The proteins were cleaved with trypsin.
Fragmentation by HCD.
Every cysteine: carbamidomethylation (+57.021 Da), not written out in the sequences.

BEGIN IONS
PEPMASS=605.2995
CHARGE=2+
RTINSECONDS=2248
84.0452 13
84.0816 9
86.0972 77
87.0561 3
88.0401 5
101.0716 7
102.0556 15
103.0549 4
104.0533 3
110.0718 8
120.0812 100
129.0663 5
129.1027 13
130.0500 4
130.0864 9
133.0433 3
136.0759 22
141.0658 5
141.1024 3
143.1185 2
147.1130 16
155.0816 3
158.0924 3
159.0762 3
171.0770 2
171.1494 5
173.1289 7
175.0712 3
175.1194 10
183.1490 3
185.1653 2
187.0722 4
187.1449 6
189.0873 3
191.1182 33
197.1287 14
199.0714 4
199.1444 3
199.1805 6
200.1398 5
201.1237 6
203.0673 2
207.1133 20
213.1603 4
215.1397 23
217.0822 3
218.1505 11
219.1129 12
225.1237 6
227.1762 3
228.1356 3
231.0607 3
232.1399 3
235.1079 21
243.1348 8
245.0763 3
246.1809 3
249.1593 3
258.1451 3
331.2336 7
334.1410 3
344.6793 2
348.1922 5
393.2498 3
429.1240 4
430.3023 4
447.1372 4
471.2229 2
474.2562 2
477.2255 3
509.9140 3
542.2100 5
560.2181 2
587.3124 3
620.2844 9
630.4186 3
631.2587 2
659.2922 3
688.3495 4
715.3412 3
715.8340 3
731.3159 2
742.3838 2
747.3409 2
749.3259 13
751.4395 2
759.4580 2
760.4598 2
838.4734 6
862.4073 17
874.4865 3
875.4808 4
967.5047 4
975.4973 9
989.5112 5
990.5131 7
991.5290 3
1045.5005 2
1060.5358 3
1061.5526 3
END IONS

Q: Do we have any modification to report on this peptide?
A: Nope.

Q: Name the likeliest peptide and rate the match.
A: AYIIEMQEGR (very strong, 99%)

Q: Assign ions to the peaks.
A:
y1	175.1194
y2	232.1399
y5	620.2844
y6	749.3259
y7	862.4073
y8	975.4973
b2	235.1079
b3	348.1922
y1-NH3	158.0924
y6-H2O	731.3159
a2	207.1133
immonium E-H2O	84.0452
immonium L/I	86.0972
immonium Q	101.0716
immonium E	102.0556
immonium M	104.0533
immonium Y	136.0759
Apparently also in the isolation window: FADDESIVIAK (2+, m/z 604.32): y1 147.1130, y2 218.1505, b2 219.1129, y3 331.2336, b3 334.1410, y4 430.3023, y6 630.4186, y7 759.4580, y8 874.4865, y9 989.5112